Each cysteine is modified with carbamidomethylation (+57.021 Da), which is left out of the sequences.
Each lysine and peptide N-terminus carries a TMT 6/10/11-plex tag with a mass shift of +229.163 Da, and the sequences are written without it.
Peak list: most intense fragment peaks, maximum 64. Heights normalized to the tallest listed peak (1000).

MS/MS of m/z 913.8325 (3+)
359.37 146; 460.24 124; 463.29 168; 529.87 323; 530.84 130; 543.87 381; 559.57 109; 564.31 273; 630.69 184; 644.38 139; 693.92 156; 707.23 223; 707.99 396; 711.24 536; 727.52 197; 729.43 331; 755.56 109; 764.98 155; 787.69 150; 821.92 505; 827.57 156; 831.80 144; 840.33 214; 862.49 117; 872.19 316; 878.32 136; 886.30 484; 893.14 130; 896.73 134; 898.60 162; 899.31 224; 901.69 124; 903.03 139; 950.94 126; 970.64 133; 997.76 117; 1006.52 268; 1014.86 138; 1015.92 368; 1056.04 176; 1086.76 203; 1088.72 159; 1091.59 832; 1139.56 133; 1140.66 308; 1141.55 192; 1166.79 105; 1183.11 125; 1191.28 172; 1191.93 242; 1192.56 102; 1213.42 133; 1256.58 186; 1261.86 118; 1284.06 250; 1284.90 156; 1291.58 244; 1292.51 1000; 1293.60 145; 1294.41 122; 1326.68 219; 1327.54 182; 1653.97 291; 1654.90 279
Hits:
#1 ETVAVKPTENNEEEFTSK (0.99)
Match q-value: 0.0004
Source protein: Eukaryotic translation initiation factor 5B (EIF5B, O60841)
Position in protein: 77-94
Species: Homo sapiens
Order not fixed by the main ion series: V3-A4, P7-E9, S17-K18
Peak annotations: 359.37 is b1 or y1-NH3, 460.24 is b2, 463.29 is y2, 543.87 is b6²⁺, 564.31 is y3, 711.24 is y4, 729.43 is b5, 755.56 is b10-H2O²⁺, 821.92 is b11²⁺, 827.57 is y12²⁺, 840.33 is y5, 886.30 is b12²⁺, 950.94 is b13²⁺, 1056.04 is y14²⁺, 1086.76 is b6, 1088.72 is b15²⁺, 1139.56 is b16²⁺, 1140.66 is y16²⁺, 1166.79 is b7-NH3, 1191.28 is y17²⁺, 1326.68 is y9, 1327.54 is y9 M+1, 1653.97 is y12, 1654.90 is y12 M+1

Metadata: Species of origin: Homo sapiens. Sample details: material: cells (streptavidin-enriched proximity-labeled proteins); genotype: doxycycline-inducible AT1R-APEX overexpression; extract: biotin-streptavidin enrichment; method: TMT multiplexed labeling, Orbitrap. Peptides were produced with trypsin as the protease. The spectra were recorded with CID fragmentation. Fragments were measured at unit resolution, so match them within 0.5 m/z.